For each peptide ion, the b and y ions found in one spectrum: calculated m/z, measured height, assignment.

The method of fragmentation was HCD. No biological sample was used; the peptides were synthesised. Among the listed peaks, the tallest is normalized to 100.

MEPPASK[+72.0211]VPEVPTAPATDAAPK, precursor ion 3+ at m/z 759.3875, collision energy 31
147.113 21 y1
244.166 79 y2
261.090 18 b2
315.203 3 y3
337.179 3 y7²⁺
358.143 7 b3
385.706 27 y8²⁺
407.194 5 b7²⁺
421.224 2 y9²⁺
455.196 5 b4
501.267 3 y5
505.255 7 b9²⁺
520.275 40 y11²⁺
526.233 11 b5
569.809 6 y12²⁺
602.314 11 y6
667.837 11 b12²⁺
673.352 9 y7
718.361 8 b13²⁺
770.404 88 y8
813.381 22 b7
841.441 34 y9
888.448 3 b17²⁺
911.483 1 y18²⁺
912.450 57 b8
942.489 29 y10
1008.536 5 y20²⁺
1016.998 2 b20²⁺
1039.542 100 y11
1138.545 8 b10
1138.610 6 y12
1237.613 11 b11
1364.706 1 y14
1750.922 3 y17

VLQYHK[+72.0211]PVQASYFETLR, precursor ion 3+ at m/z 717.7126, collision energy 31
175.119 66 y1
213.160 39 b2
288.203 13 y2
333.184 5 y5²⁺
389.251 19 y3
414.716 4 y6²⁺
421.232 15 b6²⁺
458.232 17 y7²⁺
469.758 20 b7²⁺
504.282 7 b4
518.293 19 y4
519.293 23 b8²⁺
583.322 16 b9²⁺
618.840 5 b10²⁺
641.341 11 b5
665.362 74 y5
755.899 1 y12²⁺
824.428 12 y13²⁺
828.425 54 y6
841.457 74 b6
881.944 1 b14²⁺
905.960 2 y14²⁺
915.457 100 y7
938.509 12 b7
986.494 85 y8
1026.531 3 y16²⁺
1037.578 22 b8
1114.553 33 y9
1165.636 5 b9
1213.621 2 y10
1236.674 6 b10
1310.674 24 y11
1323.706 1 b11
1510.790 2 y12

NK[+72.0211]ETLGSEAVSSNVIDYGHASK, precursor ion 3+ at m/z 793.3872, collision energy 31
147.113 6 y1
234.145 1 y2
305.182 4 y3
315.166 100 b2
389.180 3 y7²⁺
401.701 1 b7²⁺
444.209 11 b3
466.222 1 b8²⁺
495.256 5 y9²⁺
499.262 4 y5
501.741 5 b9²⁺
545.257 6 b4
551.275 4 b10²⁺
552.278 1 y10²⁺
594.791 1 b11²⁺
638.307 1 b12²⁺
639.310 1 y12²⁺
658.341 5 b5
662.326 4 y6
688.844 1 y13²⁺
695.328 1 b13²⁺
802.394 4 b7
832.400 1 y16²⁺
890.437 17 y8
931.437 2 b8
940.450 1 b17²⁺
989.505 6 y9
1032.498 1 y20²⁺
1103.548 1 y10
1190.580 6 y11
1275.606 1 b12
1277.612 5 y12
1376.680 1 y13
1389.649 1 b13
1447.718 1 y14
1576.760 3 y15

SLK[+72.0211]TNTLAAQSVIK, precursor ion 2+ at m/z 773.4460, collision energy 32
147.113 54 y1
201.123 40 b2
260.197 28 y2
359.265 1 y3
401.239 100 b3
446.297 41 y4
502.287 28 b4
574.356 16 y5
616.330 1 b5
645.393 35 y6
673.388 7 y12²⁺
716.430 65 y7
829.514 29 y8
830.462 2 b7
930.562 29 y9
972.536 1 b9
1044.605 67 y10
1145.652 100 y11
1286.695 3 b12
1345.769 15 y12

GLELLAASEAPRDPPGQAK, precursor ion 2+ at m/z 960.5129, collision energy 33
147.113 6 y1
171.113 17 b2
218.150 4 y2
300.155 32 b3
413.239 17 b4
500.283 6 y5
526.324 4 b5
597.336 64 y6
668.398 4 b7
697.855 4 y14²⁺
810.939 3 y16²⁺
875.460 3 y17²⁺
965.516 19 y9
1036.553 15 y10
1165.596 13 y11
1252.628 31 y12
1323.665 100 y13
1323.690 100 b13
1394.702 46 y14
1507.786 13 y15
1620.870 3 y16

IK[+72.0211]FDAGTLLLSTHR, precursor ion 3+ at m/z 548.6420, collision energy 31
175.119 100 y1
250.632 1 y4²⁺
288.655 2 b4²⁺
314.207 11 b2
363.716 2 y6²⁺
403.208 12 b7²⁺
413.226 17 y3
459.750 3 b8²⁺
461.276 1 b3
470.782 2 y8²⁺
499.293 16 y9²⁺
500.258 41 y4
516.292 1 b9²⁺
576.303 1 b4
613.342 42 y5
647.340 14 b5
704.361 10 b6
726.426 20 y6
735.404 8 b13²⁺
805.409 8 b7
839.510 12 y7
918.493 10 b8
997.579 1 y9
1031.577 1 b9
1183.643 6 y11

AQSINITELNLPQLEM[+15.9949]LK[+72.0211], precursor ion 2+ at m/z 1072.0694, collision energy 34
200.103 12 b2
219.134 100 y1
287.135 4 b3
400.219 80 b4
514.262 4 b5
627.346 8 b6
728.394 9 b7
872.464 4 y14²⁺
972.522 3 y16²⁺
1286.702 8 y10
1415.745 7 y11

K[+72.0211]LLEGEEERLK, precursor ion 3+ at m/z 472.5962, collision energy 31
147.113 42 y1
208.653 2 y3²⁺
260.197 44 y2
273.174 3 y4²⁺
314.207 28 b2
337.695 10 y5²⁺
416.298 8 y3
427.292 17 b3
430.727 18 y7²⁺
436.224 5 b7²⁺
495.249 34 y8²⁺
545.341 18 y4
551.791 100 y9²⁺
556.334 4 b4
608.333 33 y10²⁺
613.356 5 b5
674.383 23 y5
742.398 4 b6
803.426 4 y6
860.447 37 y7
871.441 1 b7
989.490 20 y8

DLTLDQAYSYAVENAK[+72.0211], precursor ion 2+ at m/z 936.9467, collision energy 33
229.118 94 b2
330.166 100 b3
443.250 10 b4
533.257 64 y4
632.325 38 y5
703.362 45 y6
757.373 15 b7
866.425 30 y7
953.457 88 y8
1116.521 59 y9
1187.558 65 y10
1315.616 27 y11
1430.643 59 y12
1543.728 20 y13
1654.760 12 b15

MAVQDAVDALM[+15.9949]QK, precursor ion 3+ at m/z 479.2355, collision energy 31
147.113 27 y1
203.085 32 b2
275.171 13 y2
302.153 19 b3
303.668 2 y5²⁺
422.207 50 y3
430.212 11 b4
535.291 42 y4
545.239 48 b5
567.777 1 y10²⁺
606.328 37 y5
616.276 30 b6
715.344 6 b7
721.355 100 y6
820.423 4 y7
830.371 5 b8
901.408 4 b9
1006.487 3 y9

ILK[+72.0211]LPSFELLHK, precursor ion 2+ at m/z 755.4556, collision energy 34
147.113 7 y1
227.175 13 b2
284.172 18 y2
397.256 8 y3
427.292 83 b3
485.771 5 y8²⁺
510.340 8 y4
540.376 4 b4
639.382 3 y5
786.451 4 y6
873.483 7 y7
970.536 100 y8
1083.620 28 y9
1283.736 14 y10
1396.820 2 y11

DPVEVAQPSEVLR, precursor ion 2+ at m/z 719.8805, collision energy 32
175.119 26 y1
213.087 45 b2
288.203 8 y2
312.155 53 b3
350.703 2 y6²⁺
387.271 4 y3
441.198 64 b4
516.314 1 y4
540.266 39 b5
603.346 4 y5
611.304 18 b6
613.841 1 y11²⁺
662.367 4 y12²⁺
700.399 100 y6
739.362 6 b7
828.457 37 y7
836.415 1 b8
899.495 82 y8
923.447 3 b9
998.563 58 y9
1052.490 1 b10
1127.605 51 y10
1226.674 9 y11
1264.642 1 b12